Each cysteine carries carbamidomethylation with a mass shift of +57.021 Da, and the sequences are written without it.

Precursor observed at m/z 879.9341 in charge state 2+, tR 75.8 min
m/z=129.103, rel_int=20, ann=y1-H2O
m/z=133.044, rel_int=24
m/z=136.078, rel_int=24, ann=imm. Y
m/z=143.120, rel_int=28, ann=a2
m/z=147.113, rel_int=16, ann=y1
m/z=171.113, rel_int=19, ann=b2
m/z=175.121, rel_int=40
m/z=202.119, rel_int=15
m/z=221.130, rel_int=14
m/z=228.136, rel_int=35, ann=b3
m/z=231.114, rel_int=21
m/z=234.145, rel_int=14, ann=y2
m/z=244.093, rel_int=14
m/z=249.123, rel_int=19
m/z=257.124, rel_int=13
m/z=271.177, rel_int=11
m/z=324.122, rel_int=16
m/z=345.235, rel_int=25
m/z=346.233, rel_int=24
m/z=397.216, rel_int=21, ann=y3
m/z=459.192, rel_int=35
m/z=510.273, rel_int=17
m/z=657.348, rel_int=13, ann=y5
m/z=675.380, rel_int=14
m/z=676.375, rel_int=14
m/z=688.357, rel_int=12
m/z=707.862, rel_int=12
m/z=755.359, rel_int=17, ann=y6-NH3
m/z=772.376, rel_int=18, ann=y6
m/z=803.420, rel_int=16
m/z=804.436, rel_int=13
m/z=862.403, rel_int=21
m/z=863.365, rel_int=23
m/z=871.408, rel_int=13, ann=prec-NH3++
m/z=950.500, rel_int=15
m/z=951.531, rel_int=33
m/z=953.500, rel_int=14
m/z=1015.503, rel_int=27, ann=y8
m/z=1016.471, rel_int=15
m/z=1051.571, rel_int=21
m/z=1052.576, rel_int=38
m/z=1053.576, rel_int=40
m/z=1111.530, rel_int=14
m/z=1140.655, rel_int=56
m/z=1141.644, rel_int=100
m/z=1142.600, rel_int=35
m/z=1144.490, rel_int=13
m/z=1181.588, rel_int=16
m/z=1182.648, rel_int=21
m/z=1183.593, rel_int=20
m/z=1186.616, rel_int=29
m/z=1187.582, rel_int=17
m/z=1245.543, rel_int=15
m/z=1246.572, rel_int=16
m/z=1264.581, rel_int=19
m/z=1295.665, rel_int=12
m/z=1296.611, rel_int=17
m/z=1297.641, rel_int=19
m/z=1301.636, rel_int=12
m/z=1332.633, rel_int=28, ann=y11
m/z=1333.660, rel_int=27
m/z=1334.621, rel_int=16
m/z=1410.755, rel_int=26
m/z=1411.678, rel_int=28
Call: AVGAQSTEGWDFLYSK (0.99)
Modified residues: none
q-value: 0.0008
Organism: Homo sapiens
Residues the ladder does not order: A1-V2, A4-Q5, S6-E8, G9-W10, F12-L13

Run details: Sample source (organism): Homo sapiens. Experimental condition: strain: HK-2; material: cells. Digestion was done with trypsin. Acquisition: HCD on Q Exactive.